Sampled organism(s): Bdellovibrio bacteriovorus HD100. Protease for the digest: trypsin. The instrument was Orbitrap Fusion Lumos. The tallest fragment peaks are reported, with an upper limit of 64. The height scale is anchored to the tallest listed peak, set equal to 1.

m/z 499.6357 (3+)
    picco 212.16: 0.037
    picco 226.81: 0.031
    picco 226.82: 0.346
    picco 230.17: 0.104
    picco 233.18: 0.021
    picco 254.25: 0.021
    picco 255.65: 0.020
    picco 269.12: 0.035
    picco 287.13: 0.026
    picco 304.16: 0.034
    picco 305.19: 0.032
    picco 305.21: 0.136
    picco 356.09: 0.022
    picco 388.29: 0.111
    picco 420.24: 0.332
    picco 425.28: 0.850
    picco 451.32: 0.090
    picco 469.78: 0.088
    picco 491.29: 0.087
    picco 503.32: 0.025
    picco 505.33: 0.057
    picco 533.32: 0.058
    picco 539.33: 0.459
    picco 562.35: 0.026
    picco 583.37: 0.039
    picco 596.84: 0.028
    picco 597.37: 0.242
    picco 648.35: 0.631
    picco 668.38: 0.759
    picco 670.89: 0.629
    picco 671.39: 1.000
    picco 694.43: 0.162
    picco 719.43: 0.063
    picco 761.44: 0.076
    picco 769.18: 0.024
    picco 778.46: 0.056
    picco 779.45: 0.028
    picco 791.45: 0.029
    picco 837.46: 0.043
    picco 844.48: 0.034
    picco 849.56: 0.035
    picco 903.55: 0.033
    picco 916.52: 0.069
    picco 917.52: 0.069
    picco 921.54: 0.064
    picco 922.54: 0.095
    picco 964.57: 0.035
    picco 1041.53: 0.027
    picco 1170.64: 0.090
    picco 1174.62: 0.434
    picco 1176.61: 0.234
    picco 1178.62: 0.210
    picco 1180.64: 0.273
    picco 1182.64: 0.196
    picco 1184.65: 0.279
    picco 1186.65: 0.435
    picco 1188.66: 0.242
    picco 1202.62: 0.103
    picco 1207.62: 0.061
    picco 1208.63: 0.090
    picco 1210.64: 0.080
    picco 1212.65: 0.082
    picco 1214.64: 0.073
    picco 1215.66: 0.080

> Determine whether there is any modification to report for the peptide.
Yes. Modification list: a TMTpro tag on the N-terminus and a TMTpro tag on K5.

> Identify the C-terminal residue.
R, that is, arginine.

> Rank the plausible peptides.
1. (+304.21)-DLDLK(+304.21)ER (prob. 95%)

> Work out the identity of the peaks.
304.16	y2
425.28	y4++
964.57	y5
539.33	y6++
420.24	b1
533.32	b2
648.35	b3
761.44	b4
597.37	b5++
287.13	y2-NH3
719.43	y3-NH3
505.33	a2
305.21	whole tag

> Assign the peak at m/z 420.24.
At m/z 420.24: b1, corresponding to the first residue (D), charge 1+.

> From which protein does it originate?
CDP-diacylglycerol--serine O-phosphatidyltransferase (pssA, Q6MQI3), residues 198 to 204.

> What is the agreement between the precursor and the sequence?
That is an error of -0.2 ppm, since the calculated m/z is 499.6358.